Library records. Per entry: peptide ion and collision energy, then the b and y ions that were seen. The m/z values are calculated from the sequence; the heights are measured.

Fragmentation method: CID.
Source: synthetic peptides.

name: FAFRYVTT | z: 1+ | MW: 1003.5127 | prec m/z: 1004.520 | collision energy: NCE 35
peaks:
320.182;16 <y3> | 366.181;56 <b3> | 483.245;15 <y4> | 522.282;999 <b4> | 639.346;129 <y5> | 685.346;348 <b5> |
784.414;420 <b6> | 786.414;154 <y6> | 857.452;500 <y7> | 885.462;968 <b7>

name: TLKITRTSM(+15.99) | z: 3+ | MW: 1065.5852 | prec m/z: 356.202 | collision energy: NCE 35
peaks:
166.053;147 <y1> | 172.121;4 <b3^2> | 215.139;195 <b2> | 253.085;30 <y2> | 306.145;49 <y5^2> | 354.133;3 <y3> |
357.237;1 <b6^2> | 362.687;15 <y6^2> | 426.734;999 <y7^2> | 451.277;470 <b8^2> | 456.318;16 <b4> | 483.276;375 <y8^2> |
510.234;39 <y4> | 557.366;18 <b5> | 611.282;30 <y5> | 713.467;1 <b6> | 724.366;18 <y6>

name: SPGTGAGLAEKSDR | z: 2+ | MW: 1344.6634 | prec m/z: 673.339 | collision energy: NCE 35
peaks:
242.114;31 <b3> | 290.146;50 <y2> | 343.161;51 <b4> | 377.178;161 <y3> | 400.183;34 <b5> | 409.722;35 <y7^2> |
438.233;39 <y8^2> | 471.220;69 <b6> | 473.751;49 <y9^2> | 485.254;6 <b11^2> | 502.262;165 <y10^2> | 505.273;366 <y4> |
528.241;22 <b7> | 552.786;360 <y11^2> | 581.297;999 <y12^2> | 586.283;14 <b13^2> | 629.823;656 <y13^2> | 634.315;298 <y5> |
641.325;119 <b8> | 705.353;599 <y6> | 712.362;39 <b9> | 818.437;179 <y7> | 841.405;113 <b10> | 875.458;770 <y8> |
946.495;258 <y9> | 969.500;76 <b11> | 1003.517;567 <y10> | 1056.532;12 <b12> | 1104.564;132 <y11> | 1161.586;200 <y12> |
1171.559;269 <b13> | 1258.639;4 <y13>

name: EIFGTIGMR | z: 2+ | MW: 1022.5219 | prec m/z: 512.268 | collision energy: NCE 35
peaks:
175.119;534 <y1> | 243.134;109 <b2> | 289.160;43 <y5^2> | 306.159;122 <y2> | 363.181;999 <y3> | 390.202;51 <b3> |
391.205;612 <y7^2> | 447.224;84 <b4> | 447.747;84 <y8^2> | 476.265;357 <y4> | 548.271;47 <b5> | 577.313;136 <y5> |
634.334;326 <y6> | 661.356;236 <b6> | 718.377;20 <b7> | 781.403;388 <y7> | 849.417;60 <b8> | 894.487;6 <y8>

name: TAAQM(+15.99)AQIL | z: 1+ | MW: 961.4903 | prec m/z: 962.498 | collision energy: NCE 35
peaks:
372.188;4 <b4> | 373.245;9 <y3> | 444.282;4 <y4> | 519.223;36 <b5> | 590.260;63 <b6> | 591.317;25 <y5> |
718.319;190 <b7> | 719.376;53 <y6> | 790.413;56 <y7> | 831.403;999 <b8> | 861.450;2 <y8>

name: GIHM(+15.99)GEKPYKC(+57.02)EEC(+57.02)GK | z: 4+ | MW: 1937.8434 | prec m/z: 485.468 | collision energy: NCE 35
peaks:
147.113;2 <y1> | 171.113;15 <b2> | 182.586;1 <y3^2> | 204.134;4 <y2> | 247.107;1 <y4^2> | 257.127;1 <b7^3> |
289.478;2 <b8^3> | 304.130;1 <y7^3> | 308.172;18 <b3> | 311.629;1 <y5^2> | 321.139;1 <b6^2> | 343.832;1 <b9^3> |
364.165;22 <y3> | 385.187;18 <b7^2> | 386.531;4 <b10^3> | 390.835;86 <y9^3> | 391.644;65 <y6^2> | 433.534;15 <y10^3> |
433.713;15 <b8^2> | 439.874;12 <b11^3> | 455.207;11 <b4> | 455.691;22 <y7^2> | 493.208;17 <y4> | 495.555;17 <y12^3> |
512.229;6 <b5> | 515.245;14 <b9^2> | 525.903;7 <b13^3> | 537.223;15 <y8^2> | 544.567;105 <y13^3> | 579.292;62 <b10^2> |
585.750;292 <y9^2> | 590.253;999 <y14^3> | 598.253;17 <b15^3> | 622.250;18 <y5> | 641.271;58 <b6> | 649.797;20 <y10^2> |
659.308;2 <b11^2> | 723.829;1 <b12^2> | 742.829;34 <y12^2> | 769.366;14 <b7> | 782.281;21 <y6> | 788.350;4 <b13^2> |
816.347;27 <y13^2> | 868.365;1 <b14^2> | 910.376;6 <y7> | 941.418;1 <y15^2> | 1029.482;1 <b9> | 1073.439;1 <y8> |
1170.492;1 <y9>

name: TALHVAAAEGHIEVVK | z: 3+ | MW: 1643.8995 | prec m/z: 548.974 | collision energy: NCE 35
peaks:
173.092;99 <b2> | 173.128;99 <y3^2> | 212.121;2 <b4^2> | 246.181;59 <y2> | 261.655;17 <b5^2> | 286.176;41 <b3> |
294.192;8 <y5^2> | 297.174;9 <b6^2> | 332.692;13 <b7^2> | 345.250;97 <y3> | 362.721;163 <y6^2> | 368.211;17 <b8^2> |
391.232;391 <y7^2> | 423.235;188 <b4> | 432.732;38 <b9^2> | 455.753;124 <y8^2> | 461.243;25 <b10^2> | 474.292;130 <y4> |
522.303;274 <b5> | 526.790;207 <y10^2> | 529.773;254 <b11^2> | 562.309;397 <y11^2> | 586.315;91 <b12^2> | 587.376;261 <y5> |
593.341;88 <b6> | 611.843;721 <y12^2> | 650.836;396 <b13^2> | 664.378;114 <b7> | 680.373;999 <y13^2> | 700.370;527 <b14^2> |
724.435;97 <y6> | 735.415;117 <b8> | 736.915;417 <y14^2> | 749.904;330 <b15^2> | 772.433;45 <y15^2> | 781.457;177 <y7> |
864.457;119 <b9> | 910.499;74 <y8> | 921.479;57 <b10> | 981.536;37 <y9> | 1052.573;31 <y10> | 1058.538;5 <b11> |
1123.611;78 <y11> | 1222.679;19 <y12> | 1300.664;1 <b13> | 1399.733;3 <b14>

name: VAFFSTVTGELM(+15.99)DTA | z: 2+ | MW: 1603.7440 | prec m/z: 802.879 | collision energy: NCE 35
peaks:
306.130;20 <y3> | 318.181;56 <b3> | 453.165;56 <y4> | 465.250;58 <b4> | 552.282;40 <b5> | 566.249;408 <y5> |
653.329;171 <b6> | 695.292;99 <y6> | 752.313;734 <y7> | 752.398;734 <b7> | 853.361;999 <y8> | 853.445;999 <b8> |
910.467;57 <b9> | 952.429;134 <y9> | 1039.510;441 <b10> | 1053.477;82 <y10> | 1140.509;125 <y11> | 1152.594;109 <b11> |
1287.577;83 <y12> | 1299.629;62 <b12> | 1414.656;30 <b13> | 1434.646;1 <y13> | 1515.704;2 <b14>

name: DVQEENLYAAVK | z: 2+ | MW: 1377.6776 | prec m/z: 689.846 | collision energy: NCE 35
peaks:
215.103;38 <b2> | 246.181;76 <y2> | 317.218;109 <y3> | 343.161;116 <b3> | 388.255;216 <y4> | 454.248;16 <y8^2> |
472.204;117 <b4> | 551.319;254 <y5> | 582.798;999 <y10^2> | 601.246;113 <b5> | 632.333;105 <y11^2> | 664.403;87 <y6> |
715.289;27 <b6> | 778.446;242 <y7> | 828.373;154 <b7> | 907.488;291 <y8> | 991.437;131 <b8> | 1036.531;446 <y9> |
1062.474;111 <b9> | 1133.511;115 <b10> | 1164.589;92 <y10> | 1232.579;284 <b11>

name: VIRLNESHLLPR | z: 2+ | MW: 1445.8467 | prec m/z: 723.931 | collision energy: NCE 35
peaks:
213.160;31 <b2> | 272.172;390 <y2> | 361.719;11 <y6^2> | 363.219;11 <b6^2> | 369.261;291 <b3> | 385.256;240 <y3> |
406.735;14 <b7^2> | 426.240;34 <y7^2> | 475.264;346 <b8^2> | 482.345;94 <b4> | 483.262;43 <y8^2> | 498.340;227 <y4> |
531.806;492 <b9^2> | 539.804;47 <y9^2> | 588.348;231 <b10^2> | 596.388;349 <b5> | 617.854;224 <y10^2> | 635.399;298 <y5> |
674.396;85 <y11^2> | 725.430;10 <b6> | 812.462;223 <b7> | 851.473;196 <y7> | 949.521;229 <b8> | 965.516;389 <y8> |
1062.605;318 <b9> | 1078.600;723 <y9> | 1175.690;999 <b10> | 1234.702;10 <y10> | 1272.742;99 <b11>

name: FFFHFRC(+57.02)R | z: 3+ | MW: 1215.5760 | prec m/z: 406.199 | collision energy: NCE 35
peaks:
168.078;2 <y2^2> | 175.119;105 <y1> | 246.129;31 <y3^2> | 290.139;12 <b4^2> | 295.144;88 <b2> | 319.663;50 <y4^2> |
335.150;32 <y2> | 363.674;107 <b5^2> | 388.193;462 <y5^2> | 441.724;26 <b6^2> | 442.213;26 <b3> | 461.727;999 <y6^2> |
491.251;21 <y3> | 535.261;340 <y7^2> | 579.271;18 <b4> | 638.319;33 <y4> | 726.340;26 <b5> | 882.441;1 <b6>

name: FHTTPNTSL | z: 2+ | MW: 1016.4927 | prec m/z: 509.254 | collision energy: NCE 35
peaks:
219.134;219 <y2> | 244.119;4 <b4^2> | 285.135;122 <b2> | 320.182;50 <y3> | 349.666;5 <b6^2> | 386.182;54 <b3> |
400.190;138 <b7^2> | 443.706;999 <b8^2> | 487.230;263 <b4> | 531.277;230 <y5> | 584.283;9 <b5> | 632.325;39 <y6> |
698.326;112 <b6> | 733.373;45 <y7> | 799.373;397 <b7> | 870.432;8 <y8> | 886.405;253 <b8>